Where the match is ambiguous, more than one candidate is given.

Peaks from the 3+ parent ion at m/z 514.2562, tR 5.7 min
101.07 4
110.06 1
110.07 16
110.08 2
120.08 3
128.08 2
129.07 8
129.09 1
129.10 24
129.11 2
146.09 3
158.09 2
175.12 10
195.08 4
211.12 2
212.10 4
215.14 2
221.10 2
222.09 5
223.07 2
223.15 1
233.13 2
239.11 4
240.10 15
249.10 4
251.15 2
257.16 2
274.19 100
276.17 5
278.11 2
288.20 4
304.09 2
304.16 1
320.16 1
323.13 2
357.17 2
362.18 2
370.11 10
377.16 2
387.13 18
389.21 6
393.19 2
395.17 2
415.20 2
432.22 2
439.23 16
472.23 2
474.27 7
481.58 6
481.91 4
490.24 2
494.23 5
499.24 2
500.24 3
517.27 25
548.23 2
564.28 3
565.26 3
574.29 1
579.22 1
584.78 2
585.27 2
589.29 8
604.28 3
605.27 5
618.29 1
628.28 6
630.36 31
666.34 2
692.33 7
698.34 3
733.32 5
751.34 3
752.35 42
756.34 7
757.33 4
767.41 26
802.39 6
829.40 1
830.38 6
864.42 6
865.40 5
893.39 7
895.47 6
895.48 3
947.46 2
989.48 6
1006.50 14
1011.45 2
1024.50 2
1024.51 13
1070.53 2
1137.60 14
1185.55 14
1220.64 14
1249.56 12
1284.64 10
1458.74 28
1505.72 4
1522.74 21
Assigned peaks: y1 175.12, y2 274.19, y3 389.21, y4 517.27, y5 630.36, y6 767.41, y7 895.48, y8 1024.51, y9 1137.60, y10 1284.64, y1-17 158.09, y2-17 257.16, y4-17 500.24, y7-18^2 439.23, y8-18 1006.50, y10-64 1220.64, y11-17^2 698.34, b2-18 239.11, b2-17 240.10, b3-17 387.13, b5-18 628.28, b6-18 756.34, b7-18 893.39, b10-18 1249.56, a1 101.07, internal-HL-28 223.15, internal-HL 251.15, internal-LQD 357.17, internal-EQH-18 377.16, internal-EQH 395.17, internal-HLQD 494.23, imm. H 110.07, imm. R 129.11
Top candidate: QQM(ox)LEQHLQDVR (prob. 99%)
Modified residues: oxidation on M3 | Elemental formula: C63H105N21O22S | Monoisotopic mass: 1539.7464 Da | Matched intensity: 54% | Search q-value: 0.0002

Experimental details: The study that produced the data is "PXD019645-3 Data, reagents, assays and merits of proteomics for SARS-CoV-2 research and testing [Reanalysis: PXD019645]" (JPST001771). Sample conditions: material: cells. The proteins were cleaved with trypsin. The experiment used Orbitrap Fusion Lumos as its mass spectrometer.